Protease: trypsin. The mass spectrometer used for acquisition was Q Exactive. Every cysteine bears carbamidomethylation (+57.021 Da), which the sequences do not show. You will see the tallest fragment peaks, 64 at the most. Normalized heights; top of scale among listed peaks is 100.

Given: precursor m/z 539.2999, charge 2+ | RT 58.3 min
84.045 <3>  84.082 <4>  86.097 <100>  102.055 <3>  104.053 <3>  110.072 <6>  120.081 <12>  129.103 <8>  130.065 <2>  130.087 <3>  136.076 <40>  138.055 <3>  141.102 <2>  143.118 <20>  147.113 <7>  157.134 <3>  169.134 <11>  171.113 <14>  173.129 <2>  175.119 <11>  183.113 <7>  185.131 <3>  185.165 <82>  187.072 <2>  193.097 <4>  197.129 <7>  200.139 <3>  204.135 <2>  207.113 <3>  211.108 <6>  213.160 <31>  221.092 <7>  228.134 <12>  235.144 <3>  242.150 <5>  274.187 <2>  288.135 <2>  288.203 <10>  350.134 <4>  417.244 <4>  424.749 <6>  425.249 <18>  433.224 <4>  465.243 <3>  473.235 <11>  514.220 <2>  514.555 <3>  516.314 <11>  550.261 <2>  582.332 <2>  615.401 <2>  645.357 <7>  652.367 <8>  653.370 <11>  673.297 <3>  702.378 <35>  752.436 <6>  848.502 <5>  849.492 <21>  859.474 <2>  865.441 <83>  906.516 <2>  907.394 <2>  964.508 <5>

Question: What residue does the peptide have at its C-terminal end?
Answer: R = arginine.

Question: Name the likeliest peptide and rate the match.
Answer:
1. LVYGEVELR	secure, 99%

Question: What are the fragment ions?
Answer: 175.12 y1 | 288.20 y2 | 417.24 y3 | 516.31 y4 | 645.36 y5 | 702.38 y6 | 865.44 y7 | 433.22 y7²⁺ | 964.51 y8 | 213.16 b2 | 185.17 a2 | 187.07 int GE | 193.10 int YG-CO | 221.09 int YG | 350.13 int YGE | 84.05 E-H2O immonium | 86.10 L/I immonium | 102.06 E immonium | 136.08 Y immonium

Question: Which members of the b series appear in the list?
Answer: b2.

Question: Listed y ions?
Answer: y1, y2, y3, y4, y5, y6, y7 and y8.

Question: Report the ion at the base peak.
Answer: The m/z 86.097 peak is L/I immonium, meaning the immonium ion of leucine or isoleucine.

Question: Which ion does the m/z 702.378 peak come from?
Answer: m/z 702.378 is due to y6, that is, the last 6 residues (GEVELR), charge 1+.